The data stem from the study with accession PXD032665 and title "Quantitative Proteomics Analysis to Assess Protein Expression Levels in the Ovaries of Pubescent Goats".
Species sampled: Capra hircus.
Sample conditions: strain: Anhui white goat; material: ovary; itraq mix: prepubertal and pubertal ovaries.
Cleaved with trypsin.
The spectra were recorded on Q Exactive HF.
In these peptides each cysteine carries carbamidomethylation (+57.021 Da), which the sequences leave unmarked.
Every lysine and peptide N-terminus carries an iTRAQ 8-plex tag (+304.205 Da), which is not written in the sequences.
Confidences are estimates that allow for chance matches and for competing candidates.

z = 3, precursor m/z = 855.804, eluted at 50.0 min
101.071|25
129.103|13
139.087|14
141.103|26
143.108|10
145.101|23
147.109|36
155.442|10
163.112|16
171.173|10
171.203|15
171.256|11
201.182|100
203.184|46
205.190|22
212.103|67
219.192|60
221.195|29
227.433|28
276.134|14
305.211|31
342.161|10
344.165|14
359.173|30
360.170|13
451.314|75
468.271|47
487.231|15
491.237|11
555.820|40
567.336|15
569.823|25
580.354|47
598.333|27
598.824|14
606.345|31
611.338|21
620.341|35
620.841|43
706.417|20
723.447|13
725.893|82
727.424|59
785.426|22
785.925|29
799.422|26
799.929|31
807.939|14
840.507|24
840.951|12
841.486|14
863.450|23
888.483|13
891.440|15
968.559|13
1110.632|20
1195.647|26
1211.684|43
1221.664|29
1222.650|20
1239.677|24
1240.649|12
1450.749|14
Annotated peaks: {"y_1": 451.314, "y_2": 580.354, "y_3": 727.424, "y_4": 840.507, "y_5": 968.559, "b_1": 468.271, "b_2": 567.336, "b_3": 723.447, "b_8²⁺": 569.823, "b_9": 1239.677, "b_9²⁺": 620.341, "b_11": 1450.749, "b_11²⁺": 725.893, "b_12²⁺": 799.422, "b_13²⁺": 863.450, "y_7-H2O": 1211.684, "y_7-H2O²⁺": 606.345, "y_11-NH3²⁺": 807.939, "b_3-NH3": 706.417, "b_9-H2O": 1221.664, "b_9-NH3": 1222.650, "b_9-H2O²⁺": 611.338, "internal PN": 212.103, "internal FQ": 276.134, "imm(Q)": 101.071, "whole tag": 305.211, "b_9²⁺ M+1": 620.841, "b_12²⁺ M+1": 799.929}
Plausible peptides: {"YVRPGGGFTPNFQLFEK": "almost certain, 99%"}
Calculated mass: 2564.4001 Da
Matched intensity: 53%
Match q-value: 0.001
Observed mass: 2564.390 Da
Order taken from the database: P4-F8, P10-N11